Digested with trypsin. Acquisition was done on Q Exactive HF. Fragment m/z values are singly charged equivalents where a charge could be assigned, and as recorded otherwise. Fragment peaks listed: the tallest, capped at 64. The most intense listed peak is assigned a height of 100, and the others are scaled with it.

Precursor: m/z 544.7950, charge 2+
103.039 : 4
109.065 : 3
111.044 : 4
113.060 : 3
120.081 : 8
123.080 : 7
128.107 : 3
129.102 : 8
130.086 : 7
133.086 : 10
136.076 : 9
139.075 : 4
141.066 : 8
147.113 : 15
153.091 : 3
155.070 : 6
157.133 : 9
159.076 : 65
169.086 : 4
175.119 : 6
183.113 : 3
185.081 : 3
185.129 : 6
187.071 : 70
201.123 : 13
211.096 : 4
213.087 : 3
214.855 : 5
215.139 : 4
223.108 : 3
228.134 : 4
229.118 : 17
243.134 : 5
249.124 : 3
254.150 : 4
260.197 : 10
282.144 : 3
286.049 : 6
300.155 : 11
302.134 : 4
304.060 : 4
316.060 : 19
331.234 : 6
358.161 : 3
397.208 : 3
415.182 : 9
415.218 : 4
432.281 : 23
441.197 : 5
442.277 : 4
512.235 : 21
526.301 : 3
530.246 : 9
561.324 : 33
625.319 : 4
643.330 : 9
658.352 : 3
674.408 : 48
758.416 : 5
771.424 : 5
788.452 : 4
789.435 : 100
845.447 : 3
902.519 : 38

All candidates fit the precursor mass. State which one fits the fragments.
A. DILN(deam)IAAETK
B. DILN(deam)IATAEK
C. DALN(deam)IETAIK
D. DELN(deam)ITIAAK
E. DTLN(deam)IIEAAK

Option: C; peptide: DALN(deam)IETAIK. A count of matched b and y ions gives 2 for A, 2 for B, 11 for C, 2 for D and 1 for E.

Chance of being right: 99%
Annotated peaks:
y1 147.113
y2 260.197
y3 331.234
y4 432.281
y5 561.324
y6 674.408
y7 789.435
y8 902.519
b2 187.071
b3 300.155
b4 415.182
y1-H2O 129.102
y1-NH3 130.086
y7-H2O 771.424
b3-H2O 282.144
a2 159.076
internal AL-CO 157.133
internal AL 185.129
internal LN(deam)-CO 201.123
internal IE-CO 215.139
internal LN(deam) 229.118
internal IE 243.134
internal ETA 302.134
internal N(deam)IE 358.161
internal IETA 415.218